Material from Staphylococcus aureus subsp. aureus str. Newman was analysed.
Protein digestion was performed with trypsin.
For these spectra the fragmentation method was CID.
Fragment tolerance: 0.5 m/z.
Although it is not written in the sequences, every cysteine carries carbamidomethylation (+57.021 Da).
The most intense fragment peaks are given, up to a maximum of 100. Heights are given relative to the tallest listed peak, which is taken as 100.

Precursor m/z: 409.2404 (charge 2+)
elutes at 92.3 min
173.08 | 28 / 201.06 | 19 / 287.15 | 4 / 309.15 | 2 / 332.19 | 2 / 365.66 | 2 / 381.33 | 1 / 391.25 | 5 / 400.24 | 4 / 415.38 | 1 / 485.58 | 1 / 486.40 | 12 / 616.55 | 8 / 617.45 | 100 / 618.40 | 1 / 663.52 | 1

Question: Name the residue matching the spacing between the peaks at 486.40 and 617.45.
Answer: The observed gap, 131.05, agrees with the residue mass of methionine (M), 131.04.

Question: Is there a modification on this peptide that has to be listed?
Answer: Yes, it bears a heavy SILAC label on K7.

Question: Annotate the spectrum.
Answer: 415.38 y3 +FLK(+8) | 486.40 y4 +A | 617.45 y5 +M | 309.15 y5 2+ | 201.06 b2 +SL | 332.19 b3 +M | 663.52 b6 +AFL | 173.08 a2 | 400.24 prec-H2O 2+ | 618.40 y5 isotope

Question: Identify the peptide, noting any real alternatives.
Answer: SLMAFLK(+8) [almost certain, 99%]

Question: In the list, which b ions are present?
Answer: b2, b3 and b6.

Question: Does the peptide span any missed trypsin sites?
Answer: Missed cleavages: none.